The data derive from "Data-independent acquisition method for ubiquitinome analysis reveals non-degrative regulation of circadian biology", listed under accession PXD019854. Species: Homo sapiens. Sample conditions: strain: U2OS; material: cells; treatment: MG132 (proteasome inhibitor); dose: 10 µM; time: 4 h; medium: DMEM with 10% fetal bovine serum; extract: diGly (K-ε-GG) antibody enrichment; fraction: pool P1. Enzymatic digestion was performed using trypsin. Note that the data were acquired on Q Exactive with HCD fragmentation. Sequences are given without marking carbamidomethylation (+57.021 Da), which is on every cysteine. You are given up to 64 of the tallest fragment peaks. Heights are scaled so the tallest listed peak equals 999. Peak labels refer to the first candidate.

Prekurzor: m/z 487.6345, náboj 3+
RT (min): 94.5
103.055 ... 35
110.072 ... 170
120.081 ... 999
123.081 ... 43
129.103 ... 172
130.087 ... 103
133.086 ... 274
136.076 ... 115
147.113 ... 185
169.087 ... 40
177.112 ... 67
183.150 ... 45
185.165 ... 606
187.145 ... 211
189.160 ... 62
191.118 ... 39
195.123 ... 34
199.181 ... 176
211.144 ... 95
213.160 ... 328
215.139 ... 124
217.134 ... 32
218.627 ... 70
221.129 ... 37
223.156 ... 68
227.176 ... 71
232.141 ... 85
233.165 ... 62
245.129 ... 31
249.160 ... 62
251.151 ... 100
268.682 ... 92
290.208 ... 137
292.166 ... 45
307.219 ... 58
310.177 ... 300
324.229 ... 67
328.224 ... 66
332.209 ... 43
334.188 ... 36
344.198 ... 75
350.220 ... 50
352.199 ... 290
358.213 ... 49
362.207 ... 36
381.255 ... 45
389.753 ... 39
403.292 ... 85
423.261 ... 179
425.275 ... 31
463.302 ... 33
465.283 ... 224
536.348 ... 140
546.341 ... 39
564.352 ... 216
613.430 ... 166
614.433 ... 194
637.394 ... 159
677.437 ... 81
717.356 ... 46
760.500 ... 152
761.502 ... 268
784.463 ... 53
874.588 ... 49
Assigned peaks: 110.07 -> imm H; 120.08 -> imm F; 129.10 -> y1-H2O; 130.09 -> y1-NH3; 136.08 -> imm Y; 147.11 -> y1; 185.17 -> IV-CO internal; 187.15 -> a2; 199.18 -> LL-CO internal; 213.16 -> IV internal; 215.14 -> b2; 223.16 -> LH-CO internal; 227.18 -> LL internal; 251.15 -> LH internal; 292.17 -> y2-H2O; 310.18 -> y2; 328.22 -> TLL internal; 334.19 -> b3-H2O; 344.20 -> LFT-H2O internal; 350.22 -> HIV internal; 352.20 -> b3; 362.21 -> LFT internal; 423.26 -> y3; 463.30 -> LHIV internal; 465.28 -> b4; 536.35 -> y4; 546.34 -> b5-H2O; 564.35 -> b5; 637.39 -> y5; 677.44 -> b6; 784.46 -> y6
Peptide call: TLHIVLFTLLYK [99%]
Modified residues: none; Formula: C73H117N15O16; Theoretical neutral mass: 1459.8803 Da; Mass error: +1.0 ppm; Backbone bonds with an ion: 10 of 11; Protein: E3 ubiquitin-protein ligase UBR3 (UBR3, Q6ZT12); Protein positions: 924-935; Measured neutral mass: 1459.882 Da; Residues the ladder does not order: T1-L2